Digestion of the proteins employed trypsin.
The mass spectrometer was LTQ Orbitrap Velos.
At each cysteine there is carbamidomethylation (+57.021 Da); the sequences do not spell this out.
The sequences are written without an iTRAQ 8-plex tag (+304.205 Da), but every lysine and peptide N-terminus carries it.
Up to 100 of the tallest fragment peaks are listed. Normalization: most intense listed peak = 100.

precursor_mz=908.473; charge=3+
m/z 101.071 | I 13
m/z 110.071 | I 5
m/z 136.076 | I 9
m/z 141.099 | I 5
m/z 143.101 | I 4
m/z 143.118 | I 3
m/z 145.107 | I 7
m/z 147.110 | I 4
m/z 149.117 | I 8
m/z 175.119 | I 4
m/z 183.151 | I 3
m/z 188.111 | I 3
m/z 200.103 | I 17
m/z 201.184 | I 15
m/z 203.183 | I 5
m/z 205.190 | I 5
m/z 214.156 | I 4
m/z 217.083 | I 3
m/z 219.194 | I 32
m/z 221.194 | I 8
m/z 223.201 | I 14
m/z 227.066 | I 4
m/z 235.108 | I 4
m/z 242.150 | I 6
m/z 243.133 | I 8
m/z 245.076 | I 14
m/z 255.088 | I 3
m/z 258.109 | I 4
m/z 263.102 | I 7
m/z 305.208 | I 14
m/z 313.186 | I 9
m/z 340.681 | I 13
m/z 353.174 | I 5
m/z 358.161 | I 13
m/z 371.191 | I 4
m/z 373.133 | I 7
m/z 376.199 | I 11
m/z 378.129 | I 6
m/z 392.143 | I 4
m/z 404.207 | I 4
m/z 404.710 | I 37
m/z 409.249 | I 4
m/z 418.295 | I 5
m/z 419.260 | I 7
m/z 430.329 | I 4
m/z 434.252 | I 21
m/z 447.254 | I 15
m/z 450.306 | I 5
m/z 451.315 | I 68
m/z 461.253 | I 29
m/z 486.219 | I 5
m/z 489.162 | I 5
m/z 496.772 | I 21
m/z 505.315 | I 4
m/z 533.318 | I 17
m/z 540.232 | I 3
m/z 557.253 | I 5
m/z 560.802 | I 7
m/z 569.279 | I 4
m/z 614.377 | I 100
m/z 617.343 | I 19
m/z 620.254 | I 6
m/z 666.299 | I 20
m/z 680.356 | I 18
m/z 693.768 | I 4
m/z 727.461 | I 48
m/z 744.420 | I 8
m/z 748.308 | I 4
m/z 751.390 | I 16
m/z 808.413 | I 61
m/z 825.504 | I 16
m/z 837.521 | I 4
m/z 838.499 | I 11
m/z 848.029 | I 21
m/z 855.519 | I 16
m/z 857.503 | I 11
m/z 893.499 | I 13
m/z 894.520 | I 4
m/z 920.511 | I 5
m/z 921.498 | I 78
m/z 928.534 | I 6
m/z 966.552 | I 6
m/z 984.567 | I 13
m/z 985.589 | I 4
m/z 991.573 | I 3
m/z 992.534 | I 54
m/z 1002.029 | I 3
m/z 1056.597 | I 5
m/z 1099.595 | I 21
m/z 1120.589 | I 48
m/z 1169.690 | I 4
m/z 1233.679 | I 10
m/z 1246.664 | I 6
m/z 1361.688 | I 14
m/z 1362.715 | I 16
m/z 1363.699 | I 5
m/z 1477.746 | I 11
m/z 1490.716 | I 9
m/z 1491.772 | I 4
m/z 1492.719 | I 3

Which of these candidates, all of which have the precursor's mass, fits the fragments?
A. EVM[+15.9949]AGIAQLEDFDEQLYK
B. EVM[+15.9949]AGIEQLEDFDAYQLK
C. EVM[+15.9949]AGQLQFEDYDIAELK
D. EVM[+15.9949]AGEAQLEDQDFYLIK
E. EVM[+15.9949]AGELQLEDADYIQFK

Candidate A. Matched b and y ions by option: 20 for A, 8 for B, 6 for C, 6 for D and 6 for E.

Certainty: 99%
Annotated peaks: 614.377: y2 | 921.498: b6 | 451.315: y1 | 808.413: b5 | 992.534: b7 | 1120.589: b8 | 727.461: y3 | 434.252: b1 | 1099.595: y6 | 680.356: b3 | 200.103: int. AQ | 533.318: b2 | 855.519: y4 | 751.390: b4 | 1362.715: b10 | 245.076: int. ED | 1361.688: y8 | 358.161: int. LED | 101.071: imm Q | 893.499: a6 | 984.567: y5 | 857.503: b6-64 | 1477.746: b11 | 838.499: y4-17 | 1233.679: b9 | 313.186: int. IAQ | 1490.716: y9 | 136.076: imm Y | 243.133: int. LE | 744.420: b5-64 | 263.102: int. DF | 373.133: int. DEQ | 1246.664: y7 | 928.534: b7-64 | 966.552: y5-18 | 242.150: int. QL | 378.129: int. DFD | 1056.597: b8-64 | 486.219: int. QLED | 214.156: int. QL-28 | 371.191: int. QLE | 392.143: int. EDF | 258.109: int. EQ | 235.108: int. DF-28 | 227.066: int. ED-18